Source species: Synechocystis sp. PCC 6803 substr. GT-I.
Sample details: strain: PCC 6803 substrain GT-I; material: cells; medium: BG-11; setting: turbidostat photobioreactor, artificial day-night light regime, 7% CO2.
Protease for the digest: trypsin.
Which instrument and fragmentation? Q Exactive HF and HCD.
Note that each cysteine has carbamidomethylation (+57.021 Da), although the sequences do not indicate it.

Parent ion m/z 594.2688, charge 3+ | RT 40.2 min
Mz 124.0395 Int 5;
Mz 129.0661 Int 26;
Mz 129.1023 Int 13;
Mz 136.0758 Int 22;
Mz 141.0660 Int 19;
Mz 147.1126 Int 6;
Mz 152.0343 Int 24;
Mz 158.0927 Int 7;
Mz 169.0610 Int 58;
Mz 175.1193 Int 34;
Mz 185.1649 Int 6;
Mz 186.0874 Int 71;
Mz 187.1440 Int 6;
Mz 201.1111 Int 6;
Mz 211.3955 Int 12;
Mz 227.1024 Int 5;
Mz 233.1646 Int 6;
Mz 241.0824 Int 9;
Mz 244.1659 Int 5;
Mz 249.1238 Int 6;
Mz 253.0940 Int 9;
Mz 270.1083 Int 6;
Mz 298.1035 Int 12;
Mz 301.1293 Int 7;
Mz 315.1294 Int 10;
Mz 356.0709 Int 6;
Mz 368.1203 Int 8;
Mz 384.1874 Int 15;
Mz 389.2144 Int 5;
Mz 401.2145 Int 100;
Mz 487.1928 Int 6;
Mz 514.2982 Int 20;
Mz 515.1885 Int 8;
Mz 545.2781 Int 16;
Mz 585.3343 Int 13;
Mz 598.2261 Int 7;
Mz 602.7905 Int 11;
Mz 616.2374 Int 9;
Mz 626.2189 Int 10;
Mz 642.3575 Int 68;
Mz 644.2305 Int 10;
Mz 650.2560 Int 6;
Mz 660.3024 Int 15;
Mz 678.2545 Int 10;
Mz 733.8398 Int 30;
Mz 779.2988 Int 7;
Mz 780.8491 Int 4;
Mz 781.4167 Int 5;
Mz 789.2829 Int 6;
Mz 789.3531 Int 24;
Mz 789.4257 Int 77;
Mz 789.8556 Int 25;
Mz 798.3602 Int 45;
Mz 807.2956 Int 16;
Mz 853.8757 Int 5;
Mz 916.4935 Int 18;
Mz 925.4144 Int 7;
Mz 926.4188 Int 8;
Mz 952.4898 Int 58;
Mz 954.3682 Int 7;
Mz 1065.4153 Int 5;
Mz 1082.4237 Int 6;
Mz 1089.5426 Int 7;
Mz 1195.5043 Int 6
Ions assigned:
175.12  y1 +R
401.21  y3 +PE
201.11  y3^2
514.30  y4 +I
585.33  y5 +A
642.36  y6 +G
789.43  y7 +F
952.49  y8 +Y
1089.54  y9 +H
545.28  y9^2
602.79  y10^2 +D
660.30  y11^2 +D
733.84  y12^2 +F
798.36  y13^2 +E
186.09  b2 +GQ
315.13  b3 +E
384.19  y3-NH3
789.35  y13-H2O^2
853.88  y14-NH3^2
169.06  b2-NH3
298.10  b3-NH3
158.09  a2
129.07  int GA
227.10  int PE
253.09  int DH
301.13  int HY
368.12  int DDH
515.19  int FDDH
136.08  Imm-Y
789.86  y13-H2O^2 M+1
Likeliest peptide: GQEFDDHYFGAIPER, secure
Modified residues: none; Intensity explained: 74%; Backbone bonds with an ion: 12 of 14; Protein: Glutamate--ammonia ligase (glnN, P77970); Protein positions: 253-267; Observed mass: 1779.785 Da; Residues whose order the peaks leave open: G1-Q2, P13-E14